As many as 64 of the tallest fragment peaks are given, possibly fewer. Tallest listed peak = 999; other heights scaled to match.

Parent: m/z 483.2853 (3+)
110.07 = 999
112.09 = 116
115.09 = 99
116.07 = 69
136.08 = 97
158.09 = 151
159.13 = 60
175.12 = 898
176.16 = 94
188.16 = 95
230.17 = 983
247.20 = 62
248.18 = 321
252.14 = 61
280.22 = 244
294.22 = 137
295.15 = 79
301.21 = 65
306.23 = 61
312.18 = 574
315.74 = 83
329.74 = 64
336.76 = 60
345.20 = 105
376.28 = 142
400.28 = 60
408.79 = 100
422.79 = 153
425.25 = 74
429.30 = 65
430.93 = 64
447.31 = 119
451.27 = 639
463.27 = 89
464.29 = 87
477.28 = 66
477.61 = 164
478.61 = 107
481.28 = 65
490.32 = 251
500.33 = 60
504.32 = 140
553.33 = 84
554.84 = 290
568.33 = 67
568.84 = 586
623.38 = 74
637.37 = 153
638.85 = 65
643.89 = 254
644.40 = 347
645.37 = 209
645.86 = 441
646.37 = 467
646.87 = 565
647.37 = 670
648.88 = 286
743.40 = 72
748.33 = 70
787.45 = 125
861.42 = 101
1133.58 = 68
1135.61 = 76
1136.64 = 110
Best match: (+229.16)-K(+229.16)LGSYEHR
Match probability: 0.99
Other possibilities: -
Calculated mass: 1446.8349 Da
Share of listed intensity explained: 41%
Bond coverage: 6 of 7
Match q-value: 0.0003
Source protein: Inter-alpha-trypsin inhibitor heavy chain H2 (Fragments) (ITIH2, P56651)
Order taken from the database: G3-S4
Fragment matches:
110.07 = 999 <immonium H>
112.09 = 116 <immonium R-17>
115.09 = 99 <?>
116.07 = 69 <?>
136.08 = 97 <immonium Y>
158.09 = 151 <y1-17>
159.13 = 60 <?>
175.12 = 898 <y1>
176.16 = 94 <?>
188.16 = 95 <?>
230.17 = 983 <tag ion>
247.20 = 62 <?>
248.18 = 321 <?>
252.14 = 61 <?>
280.22 = 244 <?>
294.22 = 137 <b1^2+>
295.15 = 79 <y2-17>
301.21 = 65 <?>
306.23 = 61 <?>
312.18 = 574 <y2>
315.74 = 83 <?>
329.74 = 64 <?>
336.76 = 60 <?>
345.20 = 105 <?>
376.28 = 142 <?>
400.28 = 60 <?>
408.79 = 100 <?>
422.79 = 153 <b4^2+>
425.25 = 74 <?>
429.30 = 65 <?>
430.93 = 64 <?>
447.31 = 119 <?>
451.27 = 639 <?>
463.27 = 89 <?>
464.29 = 87 <?>
477.28 = 66 <precursor-18^3+>
477.61 = 164 <precursor-17^3+>
478.61 = 107 <?>
481.28 = 65 <?>
490.32 = 251 <?>
500.33 = 60 <?>
504.32 = 140 <b5^2+>
553.33 = 84 <?>
554.84 = 290 <?>
568.33 = 67 <?>
568.84 = 586 <b6^2+>
623.38 = 74 <?>
637.37 = 153 <b7^2+>
638.85 = 65 <?>
643.89 = 254 <?>
644.40 = 347 <?>
645.37 = 209 <?>
645.86 = 441 <?>
646.37 = 467 <?>
646.87 = 565 <?>
647.37 = 670 <?>
648.88 = 286 <?>
743.40 = 72 <?>
748.33 = 70 <y6>
787.45 = 125 <?>
861.42 = 101 <y7>
1133.58 = 68 <?>
1135.61 = 76 <?>
1136.64 = 110 <?>

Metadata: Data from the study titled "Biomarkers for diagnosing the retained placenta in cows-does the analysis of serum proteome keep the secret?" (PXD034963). Species sampled: Bos taurus. Conditions of this sample: material: serum; time: 12-24 h after calving; mixed groups: retained placenta and physiologic puerperium samples plus pooled internal standard. The protein sample was treated with trypsin for digestion. The measurements were made on Q Exactive.